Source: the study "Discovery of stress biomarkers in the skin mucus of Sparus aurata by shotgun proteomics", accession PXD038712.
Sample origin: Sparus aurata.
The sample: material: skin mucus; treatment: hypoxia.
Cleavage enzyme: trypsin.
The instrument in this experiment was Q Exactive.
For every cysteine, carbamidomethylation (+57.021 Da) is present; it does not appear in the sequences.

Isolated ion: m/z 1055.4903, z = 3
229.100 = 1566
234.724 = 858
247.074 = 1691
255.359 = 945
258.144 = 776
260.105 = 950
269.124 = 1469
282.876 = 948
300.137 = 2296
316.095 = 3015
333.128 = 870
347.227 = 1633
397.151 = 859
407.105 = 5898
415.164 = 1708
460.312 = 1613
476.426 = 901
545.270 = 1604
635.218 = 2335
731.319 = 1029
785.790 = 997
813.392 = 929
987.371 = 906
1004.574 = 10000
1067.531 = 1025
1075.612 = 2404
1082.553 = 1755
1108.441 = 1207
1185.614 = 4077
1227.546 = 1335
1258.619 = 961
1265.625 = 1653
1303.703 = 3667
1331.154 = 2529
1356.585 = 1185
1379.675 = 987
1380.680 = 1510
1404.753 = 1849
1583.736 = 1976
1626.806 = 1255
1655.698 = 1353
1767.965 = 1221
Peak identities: 347.23 [y3 +SIK] | 460.31 [y4 +I] | 1004.57 [y9] | 1075.61 [y10 +A] | 1303.70 [y12 +PM] | 1404.75 [y13 +T] | 1185.61 [y21++] | 1265.63 [y22++ +C] | 1379.68 [y24++ +VE] | 247.07 [b2 +MD] | 407.11 [b3 +C] | 635.22 [b5 +VE] | 229.10 [internal PM] | 260.11 [internal CV] | 269.12 [internal PGN] | 300.14 [internal PMA] | 545.27 [internal PGNYL]
Possible identities:
- MDCVECPEGYRVTYTPMAPGNYLISIK (confidence 90%)
Theoretical neutral mass: 3163.4487 Da | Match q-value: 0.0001 | Species: Sparus aurata